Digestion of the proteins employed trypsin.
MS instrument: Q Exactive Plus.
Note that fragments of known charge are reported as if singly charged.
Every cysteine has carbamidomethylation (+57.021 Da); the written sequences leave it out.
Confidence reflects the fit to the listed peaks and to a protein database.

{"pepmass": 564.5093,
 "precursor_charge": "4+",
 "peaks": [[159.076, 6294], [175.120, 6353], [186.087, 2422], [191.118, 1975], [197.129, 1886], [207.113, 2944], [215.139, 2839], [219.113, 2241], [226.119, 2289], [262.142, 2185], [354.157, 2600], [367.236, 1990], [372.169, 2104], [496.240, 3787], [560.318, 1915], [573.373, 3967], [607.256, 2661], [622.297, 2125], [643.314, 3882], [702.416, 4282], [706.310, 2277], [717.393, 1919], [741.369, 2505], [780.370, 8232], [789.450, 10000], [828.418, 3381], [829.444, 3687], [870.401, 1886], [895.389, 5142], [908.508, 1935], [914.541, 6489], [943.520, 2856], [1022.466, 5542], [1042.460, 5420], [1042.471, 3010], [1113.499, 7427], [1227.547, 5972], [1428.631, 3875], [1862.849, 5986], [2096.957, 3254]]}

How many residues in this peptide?
20 amino acid residues.

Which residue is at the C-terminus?
K = lysine.

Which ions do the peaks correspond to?
159.076 -> b(2), 262.142 -> y(2), 354.157 -> int SFH-H2O, 372.169 -> int SFH, 496.240 -> y(4), 643.314 -> y(5), 780.370 -> y(6), 895.389 -> y(7), 1042.460 -> y(8), 1113.499 -> y(9), 1227.547 -> y(10), 1862.849 -> y(16), 2096.957 -> y(18)

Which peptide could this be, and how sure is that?
SASFHGQLAENAFDHFSFDK 99%